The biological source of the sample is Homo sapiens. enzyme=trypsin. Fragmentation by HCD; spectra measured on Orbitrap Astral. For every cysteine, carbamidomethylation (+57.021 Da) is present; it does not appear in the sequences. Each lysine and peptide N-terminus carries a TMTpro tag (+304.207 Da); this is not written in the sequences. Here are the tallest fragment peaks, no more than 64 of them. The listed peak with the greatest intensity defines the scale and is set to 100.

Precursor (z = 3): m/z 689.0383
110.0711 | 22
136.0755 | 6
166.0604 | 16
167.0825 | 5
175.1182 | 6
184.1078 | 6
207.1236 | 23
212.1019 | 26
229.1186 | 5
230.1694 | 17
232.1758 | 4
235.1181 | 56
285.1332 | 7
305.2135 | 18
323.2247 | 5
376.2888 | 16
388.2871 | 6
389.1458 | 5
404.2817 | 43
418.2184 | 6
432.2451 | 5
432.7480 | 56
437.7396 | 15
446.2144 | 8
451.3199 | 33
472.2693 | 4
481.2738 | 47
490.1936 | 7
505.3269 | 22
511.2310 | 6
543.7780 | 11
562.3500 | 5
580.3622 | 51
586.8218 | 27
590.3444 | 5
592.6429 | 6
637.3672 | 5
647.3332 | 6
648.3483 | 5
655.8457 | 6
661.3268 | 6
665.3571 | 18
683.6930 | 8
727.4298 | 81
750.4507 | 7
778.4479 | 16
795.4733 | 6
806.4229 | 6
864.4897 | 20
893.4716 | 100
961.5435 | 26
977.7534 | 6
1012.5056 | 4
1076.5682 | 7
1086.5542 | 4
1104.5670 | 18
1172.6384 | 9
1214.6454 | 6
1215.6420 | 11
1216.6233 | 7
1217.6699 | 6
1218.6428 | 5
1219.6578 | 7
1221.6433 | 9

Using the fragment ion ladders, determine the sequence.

Neutral mass 2064.093 Da (precursor m/z 689.0383, 3+).

The y series goes from the C-terminus, and its starting value is water plus a proton (19.018):
y1 451.3199: +432.3021 = K(+304.21)
y2 580.3622: +129.0423 = E
y3 727.4298: +147.0676 = F
y4 864.4897: +137.0599 = H
y5 961.5435: +97.0538 = P
y7 1172.6384: +211.0949 = a gap that may be N + P (this step gives no order)
Interval from the last y ion to the full peptide (MH+): 892.46 = a gap that this step does not resolve

b ladder as read from the N-terminus, with a proton (1.007) as the base:
b1 404.2817: +403.2744 = V with the terminal +304.21
b2 505.3269: +101.0452 = T
b3 665.3571: +160.0302 = C(+57.02)
b4 778.4479: +113.0908 = L/I
b5 893.4716: +115.0237 = D
b7 1104.5670: +211.0954 = a gap that may be N + P (this step gives no order)

So far the sequence reads VTCLD<gap 211.0954>PHFEK, with masses in place of the unread parts. Mass does not tell L from I, so L stands for either.

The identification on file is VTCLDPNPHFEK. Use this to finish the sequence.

211.0954: PN, 211.096 by calculation
The peptide's calculated mass is 2064.096 Da.

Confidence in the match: very high, 99%
Identified fragments: 110.0711 is immonium H, 184.1078 is int(PN-CO), 207.1236 is int(PH-CO), 212.1019 is int(PN), 229.1186 is int(LD), 235.1181 is int(PH), 285.1332 is int(HF), 305.2135 is whole tag, 376.2888 is a(1), 389.1458 is int(CLD), 404.2817 is b(1), 432.7480 is y(4)++, 446.2144 is int(PNPH), 451.3199 is y(1), 472.2693 is y(5)-H2O++, 481.2738 is y(5)++, 490.1936 is int(TCLD), 505.3269 is b(2), 511.2310 is int(PHFE), 562.3500 is y(2)-H2O, 580.3622 is y(2), 586.8218 is y(7)++, 637.3672 is a(3), 661.3268 is b(9)-NH3++, 665.3571 is b(3), 727.4298 is y(3), 750.4507 is a(4), 778.4479 is b(4), 864.4897 is y(4), 893.4716 is b(5), 961.5435 is y(5), 1076.5682 is a(7), 1086.5542 is b(7)-H2O, 1104.5670 is b(7), 1172.6384 is y(7)